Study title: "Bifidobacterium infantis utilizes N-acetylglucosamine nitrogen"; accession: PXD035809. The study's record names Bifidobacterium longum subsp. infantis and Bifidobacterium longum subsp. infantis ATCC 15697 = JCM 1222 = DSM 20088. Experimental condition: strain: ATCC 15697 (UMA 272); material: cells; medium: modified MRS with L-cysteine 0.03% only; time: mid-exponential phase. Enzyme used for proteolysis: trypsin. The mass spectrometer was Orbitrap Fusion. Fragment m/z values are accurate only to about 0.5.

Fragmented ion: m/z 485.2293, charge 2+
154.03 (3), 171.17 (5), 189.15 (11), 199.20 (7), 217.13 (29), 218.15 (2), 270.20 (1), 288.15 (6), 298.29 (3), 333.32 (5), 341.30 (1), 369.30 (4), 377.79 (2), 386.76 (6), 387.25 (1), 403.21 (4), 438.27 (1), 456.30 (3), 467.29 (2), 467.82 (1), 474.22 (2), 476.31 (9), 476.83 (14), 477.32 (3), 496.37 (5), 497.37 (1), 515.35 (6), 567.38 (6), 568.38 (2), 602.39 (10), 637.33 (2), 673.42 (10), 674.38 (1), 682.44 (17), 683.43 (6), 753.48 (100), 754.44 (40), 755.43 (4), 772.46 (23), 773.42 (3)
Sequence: SEADAYSVK - confident, 99%
PTMs: none; Molecular formula: C41H64N10O17; Mass error: -1.1 ppm; Matched intensity: 71%; Bonds covered: 5 of 8; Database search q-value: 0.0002; Protein: Cell wall synthesis protein Wag31 (Blon_0803, B7GQ26); Location: 340-348; Observed mass: 968.444 Da
Labelled peaks: 333.32 [y3], 496.37 [y4], 567.38 [y5], 682.44 [y6], 753.48 [y7], 217.13 [b2], 288.15 [b3], 403.21 [b4], 474.22 [b5], 637.33 [b6], 199.20 [b2-H2O], 270.20 [b3-H2O], 456.30 [b5-H2O], 189.15 [a2], 476.31 [prec-H2O^2], 497.37 [y4+i], 568.38 [y5+i], 683.43 [y6+i], 754.44 [y7+i]